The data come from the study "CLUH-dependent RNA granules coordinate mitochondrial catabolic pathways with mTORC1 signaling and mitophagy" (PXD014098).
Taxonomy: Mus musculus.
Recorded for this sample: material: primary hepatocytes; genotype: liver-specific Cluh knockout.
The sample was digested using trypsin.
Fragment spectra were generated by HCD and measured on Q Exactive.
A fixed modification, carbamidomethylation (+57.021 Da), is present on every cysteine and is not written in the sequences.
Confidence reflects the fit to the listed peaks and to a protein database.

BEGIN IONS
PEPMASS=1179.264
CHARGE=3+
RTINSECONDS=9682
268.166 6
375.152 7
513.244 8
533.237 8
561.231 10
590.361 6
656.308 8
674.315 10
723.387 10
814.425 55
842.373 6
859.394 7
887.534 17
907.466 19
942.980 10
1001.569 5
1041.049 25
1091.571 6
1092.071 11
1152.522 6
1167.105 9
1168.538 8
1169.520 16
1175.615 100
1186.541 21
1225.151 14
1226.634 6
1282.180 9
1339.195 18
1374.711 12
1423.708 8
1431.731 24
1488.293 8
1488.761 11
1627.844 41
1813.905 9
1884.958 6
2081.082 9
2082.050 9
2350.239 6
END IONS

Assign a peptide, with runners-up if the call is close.
- ATSDWLNANNVPATPVAWPSQEGQNPSLSSIRK (prob. 99%)

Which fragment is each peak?
ion	m/z
VPA internal	268.166
b4	375.152
a5	533.237
b5	561.231
y5	590.361
b6-H2O	656.308
b6	674.315
y15(2+)	814.425
b8-NH3	842.373
b8	859.394
y8	887.534
y16(2+)	907.466
y17(2+)	942.980
y9	1001.569
y19(2+)	1041.049
y20(2+)	1091.571
y20(2+) iso1	1092.071
y22-NH3(2+)	1167.105
b11-H2O	1168.538
b11-NH3	1169.520
y22(2+)	1175.615
b11	1186.541
y23(2+)	1225.151
y24(2+)	1282.180
y25(2+)	1339.195
y26(2+)	1374.711
y27(2+)	1431.731
y28(2+)	1488.293
y15	1627.844
y16	1813.905
y17	1884.958
y19	2081.082
y22	2350.239